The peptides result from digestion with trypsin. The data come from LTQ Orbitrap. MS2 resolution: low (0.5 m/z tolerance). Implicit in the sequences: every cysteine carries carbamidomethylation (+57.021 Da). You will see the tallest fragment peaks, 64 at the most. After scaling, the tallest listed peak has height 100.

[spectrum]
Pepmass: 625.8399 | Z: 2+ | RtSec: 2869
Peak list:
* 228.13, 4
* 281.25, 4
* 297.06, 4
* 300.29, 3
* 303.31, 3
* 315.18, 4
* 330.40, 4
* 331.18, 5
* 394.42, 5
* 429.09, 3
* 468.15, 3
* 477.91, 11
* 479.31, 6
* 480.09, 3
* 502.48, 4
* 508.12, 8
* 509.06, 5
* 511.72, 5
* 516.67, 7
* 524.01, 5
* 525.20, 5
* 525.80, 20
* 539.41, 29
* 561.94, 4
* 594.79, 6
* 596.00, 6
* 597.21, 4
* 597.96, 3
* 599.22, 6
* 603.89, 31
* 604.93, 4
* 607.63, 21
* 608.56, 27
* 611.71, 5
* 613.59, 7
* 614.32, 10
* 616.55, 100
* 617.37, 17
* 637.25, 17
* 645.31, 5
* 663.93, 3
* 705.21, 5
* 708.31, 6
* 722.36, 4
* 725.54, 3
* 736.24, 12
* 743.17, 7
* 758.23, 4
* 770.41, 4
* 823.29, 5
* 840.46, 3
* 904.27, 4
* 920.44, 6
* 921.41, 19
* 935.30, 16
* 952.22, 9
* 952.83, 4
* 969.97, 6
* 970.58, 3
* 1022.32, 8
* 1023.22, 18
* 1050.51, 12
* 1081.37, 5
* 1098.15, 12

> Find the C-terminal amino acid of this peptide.
Lysine, symbol K.

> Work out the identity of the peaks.
ion	m/z
y2 +QK(+6)	281.25
y4 +NL	508.12
y5 +E	637.25
y6 +V	736.24
y8 +GQ	921.41
y9 +E	1050.51
y9 2+	525.80
b6	614.32
b7 +E	743.17
y8-NH3	904.27
b9-H2O	952.22
b10-NH3	1081.37
parent-H2O 2+	616.55

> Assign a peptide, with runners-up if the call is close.
SLEGQVENLQK(+6)
Estimated confidence: very strong, 99%
Close rivals: none found

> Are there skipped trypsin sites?
Missed cleavages: none.